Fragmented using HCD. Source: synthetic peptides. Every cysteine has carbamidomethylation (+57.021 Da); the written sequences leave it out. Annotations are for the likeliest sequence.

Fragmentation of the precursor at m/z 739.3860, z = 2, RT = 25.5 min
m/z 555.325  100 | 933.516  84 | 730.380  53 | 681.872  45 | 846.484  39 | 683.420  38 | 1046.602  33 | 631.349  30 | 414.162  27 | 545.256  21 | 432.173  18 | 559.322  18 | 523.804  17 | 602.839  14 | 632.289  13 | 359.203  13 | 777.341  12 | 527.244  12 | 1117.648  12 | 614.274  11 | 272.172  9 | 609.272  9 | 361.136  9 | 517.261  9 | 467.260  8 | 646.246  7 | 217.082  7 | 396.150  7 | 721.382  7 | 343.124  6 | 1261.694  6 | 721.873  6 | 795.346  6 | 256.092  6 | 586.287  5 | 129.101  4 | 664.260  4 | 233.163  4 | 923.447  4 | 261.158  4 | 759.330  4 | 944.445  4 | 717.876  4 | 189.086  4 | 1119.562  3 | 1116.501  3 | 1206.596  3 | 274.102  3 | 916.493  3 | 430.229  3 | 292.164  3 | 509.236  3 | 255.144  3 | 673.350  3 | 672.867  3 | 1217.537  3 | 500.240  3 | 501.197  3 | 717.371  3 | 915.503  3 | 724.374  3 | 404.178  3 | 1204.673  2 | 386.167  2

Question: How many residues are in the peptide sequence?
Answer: It contains 14 residues.

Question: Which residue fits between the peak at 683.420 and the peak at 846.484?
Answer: The gap equals 163.064 and corresponds to tyrosine (Y), which has a residue mass of 163.063.

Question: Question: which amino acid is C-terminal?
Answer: R, that is, arginine.

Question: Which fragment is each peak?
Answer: [(272.172, "y2 +PR"), (359.203, "y3 +S"), (555.325, "y5 +PV"), (683.420, "y6 +K"), (846.484, "y7 +Y"), (933.516, "y8 +S"), (467.260, "y8(2+)"), (1046.602, "y9 +L"), (523.804, "y9(2+)"), (559.322, "y10(2+) +A"), (1204.673, "y11 +S"), (602.839, "y11(2+)"), (1261.694, "y12 +G"), (631.349, "y12(2+)"), (681.872, "y13(2+) +T"), (217.082, "b2 +DT"), (274.102, "b3 +G"), (361.136, "b4 +S"), (432.173, "b5 +A"), (545.256, "b6 +L"), (632.289, "b7 +S"), (795.346, "b8 +Y"), (923.447, "b9 +K"), (1119.562, "b11 +PV"), (1206.596, "b12 +S"), (255.144, "y2-NH3"), (915.503, "y8-H2O"), (916.493, "y8-NH3"), (672.867, "y13-H2O(2+)"), (256.092, "b3-H2O"), (343.124, "b4-H2O"), (414.162, "b5-H2O"), (527.244, "b6-H2O"), (614.274, "b7-H2O"), (777.341, "b8-H2O"), (189.086, "a2"), (404.178, "a5"), (517.261, "a6"), (730.380, "parent-H2O(2+)"), (292.164, "YK internal")]

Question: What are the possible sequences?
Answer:
#1 DTGSALSYKPVSPR: firm

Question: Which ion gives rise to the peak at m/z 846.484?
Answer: m/z 846.484 corresponds to y7, i.e. the last 7 residues (YKPVSPR), charge 1+.

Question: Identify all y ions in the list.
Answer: y2, y3, y5, y6, y7, y8, y9, y10, y11, y12 and y13.

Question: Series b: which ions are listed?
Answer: b2, b3, b4, b5, b6, b7, b8, b9, b11 and b12.

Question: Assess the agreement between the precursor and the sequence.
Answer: The expected m/z is 739.3859, making the error +0.1 ppm.